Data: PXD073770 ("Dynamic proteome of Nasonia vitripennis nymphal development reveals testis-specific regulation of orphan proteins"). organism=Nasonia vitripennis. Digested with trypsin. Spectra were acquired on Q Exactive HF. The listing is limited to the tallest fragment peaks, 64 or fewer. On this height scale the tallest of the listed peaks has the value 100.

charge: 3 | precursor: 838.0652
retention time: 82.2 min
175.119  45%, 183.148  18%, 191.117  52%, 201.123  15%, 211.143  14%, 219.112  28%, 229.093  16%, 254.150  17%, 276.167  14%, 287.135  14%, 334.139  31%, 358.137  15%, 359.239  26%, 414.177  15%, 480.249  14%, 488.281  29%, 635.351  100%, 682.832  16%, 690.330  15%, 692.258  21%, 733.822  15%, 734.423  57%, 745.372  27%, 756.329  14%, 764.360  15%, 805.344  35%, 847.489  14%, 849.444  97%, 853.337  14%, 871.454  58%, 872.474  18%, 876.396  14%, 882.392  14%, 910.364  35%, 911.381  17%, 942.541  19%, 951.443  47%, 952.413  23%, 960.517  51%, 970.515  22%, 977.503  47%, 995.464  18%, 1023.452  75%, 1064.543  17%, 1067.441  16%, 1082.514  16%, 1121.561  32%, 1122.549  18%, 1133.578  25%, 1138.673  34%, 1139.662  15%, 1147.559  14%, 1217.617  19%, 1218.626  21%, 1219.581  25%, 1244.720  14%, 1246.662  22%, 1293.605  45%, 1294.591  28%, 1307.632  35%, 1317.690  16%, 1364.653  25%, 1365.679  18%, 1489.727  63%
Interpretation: FADYFEHIPVGDGSQDVFEAIR (prob. 99%)
Formula: C115H162N28O36
Precursor mass error: +1.2 ppm
Bond coverage: 14 of 21
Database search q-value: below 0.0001
Neutral mass: 2511.174 Da
Explained peaks: y1 = 175.119, internal IP-CO = 183.148, a2 = 191.117, internal IP = 211.143, b2 = 219.112, internal PVG = 254.150, b3 = 334.139, y3 = 359.239, internal FEH = 414.177, y8-H2O²⁺ = 480.249, y4 = 488.281, y5 = 635.351, y6 = 734.423, y14²⁺ = 745.372, y7 = 849.444, b7 = 910.364, y8 = 977.503, a8 = 995.464, b8 = 1023.452, y9 = 1064.543, y10 = 1121.561, b10 = 1219.581, y12 = 1293.605, y14 = 1489.727